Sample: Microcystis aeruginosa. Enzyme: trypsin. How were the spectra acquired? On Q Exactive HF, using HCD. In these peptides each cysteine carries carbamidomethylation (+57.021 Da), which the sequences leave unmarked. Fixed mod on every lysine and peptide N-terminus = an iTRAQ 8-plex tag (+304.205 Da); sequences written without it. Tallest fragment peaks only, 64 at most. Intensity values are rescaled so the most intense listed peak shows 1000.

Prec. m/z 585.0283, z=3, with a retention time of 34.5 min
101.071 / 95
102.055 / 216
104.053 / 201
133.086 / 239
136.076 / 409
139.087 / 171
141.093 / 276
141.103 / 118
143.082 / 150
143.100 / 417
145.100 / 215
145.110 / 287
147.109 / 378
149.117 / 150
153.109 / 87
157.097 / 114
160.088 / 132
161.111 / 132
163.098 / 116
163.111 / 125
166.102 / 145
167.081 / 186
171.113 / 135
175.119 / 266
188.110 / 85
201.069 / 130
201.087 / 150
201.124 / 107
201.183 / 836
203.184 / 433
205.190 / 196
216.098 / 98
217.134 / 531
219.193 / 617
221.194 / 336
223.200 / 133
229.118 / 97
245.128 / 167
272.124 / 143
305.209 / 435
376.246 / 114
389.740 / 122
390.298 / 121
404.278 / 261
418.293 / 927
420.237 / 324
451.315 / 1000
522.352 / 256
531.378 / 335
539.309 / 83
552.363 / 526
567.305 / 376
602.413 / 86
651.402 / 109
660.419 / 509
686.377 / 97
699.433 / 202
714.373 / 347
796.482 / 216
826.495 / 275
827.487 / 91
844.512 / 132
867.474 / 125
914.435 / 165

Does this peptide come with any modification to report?
No modifications to list.

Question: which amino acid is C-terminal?
Residue: lysine (K).

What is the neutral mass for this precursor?
Computed: 1752.063 Da. Method: (m/z − 1.00728) × 3.

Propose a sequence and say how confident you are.
IIEPSLPFTK
Probability correct: 99%

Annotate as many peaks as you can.
451.315 y1 +K, 552.363 y2 +T, 699.433 y3 +F, 796.482 y4 +P, 418.293 b1 +I, 531.378 b2 +I, 660.419 b3 +E, 389.740 y4-H2O²⁺, 826.495 b5-H2O, 390.298 a1, 102.055 imm E, 305.209 intact tag

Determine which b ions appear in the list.
b1, b2 and b3.

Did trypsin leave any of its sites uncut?
Zero.

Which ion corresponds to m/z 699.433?
m/z 699.433: y3, the last 3 residues (FTK), charge 1+.